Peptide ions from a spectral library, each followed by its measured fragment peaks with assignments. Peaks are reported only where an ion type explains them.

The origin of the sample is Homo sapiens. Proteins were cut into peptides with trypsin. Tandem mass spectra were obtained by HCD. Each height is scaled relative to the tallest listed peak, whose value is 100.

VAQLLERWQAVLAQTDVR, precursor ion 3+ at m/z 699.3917
[101.071, 39.9] (imm(Q))
[102.055, 10.3] (imm(E))
[112.087, 4.9] (imm(R-NH3))
[143.118, 26.4] (a2)
[157.133, 11.8] (internal LA-CO)
[158.092, 6.1] (y1-NH3)
[159.092, 14.7] (imm(W))
[171.112, 21.5] (b2)
[175.119, 37.2] (y1)
[185.128, 8.4] (internal LA)
[185.165, 5.1] (internal VL-CO)
[199.181, 8.7] (internal LL-CO)
[200.103, 17.7] (internal AQ)
[213.159, 4.1] (internal VL)
[214.154, 6.4] (internal QL-CO)
[215.139, 7.2] (internal LE-CO)
[227.175, 5.0] (internal LL)
[242.150, 8.1] (internal QL)
[243.133, 5.9] (internal LE)
[257.160, 6.0] (y2-NH3)
[274.187, 100.0] (y2)
[299.171, 28.2] (b3)
[313.188, 5.7] (internal AQL)
[412.254, 6.5] (b4)
[490.261, 7.2] (y4)
[598.328, 6.3] (b10++)
[618.318, 17.0] (y5)
[672.325, 4.1] (y6-NH3)
[689.355, 33.0] (y6)
[713.385, 8.7] (y12-NH3++)
[721.896, 6.2] (y12++)
[722.393, 6.5] (y12++ isotope)
[786.418, 11.4] (y13++)
[802.441, 34.1] (y7)
[842.958, 21.4] (y14++)
[899.504, 18.0] (y15++)
[900.002, 23.5] (y15++ isotope)
[963.529, 10.8] (y16++)
[972.547, 12.8] (y9)
[996.561, 6.7] (b8)
[999.043, 5.8] (y17++)
[999.553, 8.8] (y17++ isotope)
[1100.597, 4.3] (y10)
Est. probability: 0.99

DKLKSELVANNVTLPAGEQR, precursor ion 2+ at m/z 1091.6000
[102.056, 9.6] (imm(E))
[112.087, 6.2] (imm(R-NH3))
[169.097, 5.8] (internal PA)
[171.112, 5.8] (internal VA)
[175.119, 31.6] (y1)
[187.072, 5.9] (internal GE)
[217.082, 4.9] (internal SE)
[226.119, 32.8] (b2-H2O)
[227.101, 5.6] (b2-NH3)
[242.186, 17.7] (internal KL)
[244.130, 22.5] (b2)
[303.176, 26.8] (y2)
[330.164, 5.1] (internal SEL)
[339.203, 30.4] (b3-H2O)
[357.213, 25.0] (b3)
[640.301, 21.0] (y6-NH3)
[657.331, 100.0] (y6)
[770.413, 19.3] (y7)
[814.465, 8.3] (b7)
[871.465, 39.2] (y8)
[913.519, 9.5] (b8)
[970.521, 9.9] (y9)
[1181.601, 5.3] (y11-NH3)
[1198.612, 32.2] (y11)
[1269.656, 60.8] (y12)
[1368.711, 25.8] (y13)
[1481.796, 9.7] (y14)
[1697.862, 24.9] (y16)
Est. probability: 0.99

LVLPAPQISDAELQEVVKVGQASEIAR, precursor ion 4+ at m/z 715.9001
[101.071, 22.9] (imm(Q))
[102.055, 26.1] (imm(E))
[175.119, 34.9] (y1)
[185.165, 70.7] (a2)
[213.159, 89.4] (b2)
[282.181, 11.4] (internal LPA)
[314.171, 5.7] (internal AEL)
[326.241, 13.8] (b3)
[339.203, 15.7] (internal PQI)
[357.176, 17.1] (internal QEV)
[359.238, 14.4] (y3)
[394.209, 14.6] (internal PAPQ)
[494.333, 13.5] (b5)
[507.291, 20.8] (internal PAPQI)
[529.798, 24.3] (y10++)
[575.311, 13.9] (y5)
[579.337, 7.5] (y11++)
[579.842, 8.8] (y11++ isotope)
[646.356, 22.2] (y6)
[684.382, 12.5] (y13-H2O++)
[693.388, 19.2] (y13++)
[719.441, 5.2] (b7)
[748.907, 18.1] (y14-NH3++)
[757.410, 17.7] (y14++)
[774.402, 14.5] (y7)
[831.429, 100.0] (y8)
[878.474, 13.3] (y16++)
[930.500, 58.0] (y9)
[1015.024, 13.4] (y19++)
[1058.598, 36.9] (y10)
[1157.650, 17.5] (y11)
[1256.716, 12.8] (y12)
Est. probability: 0.99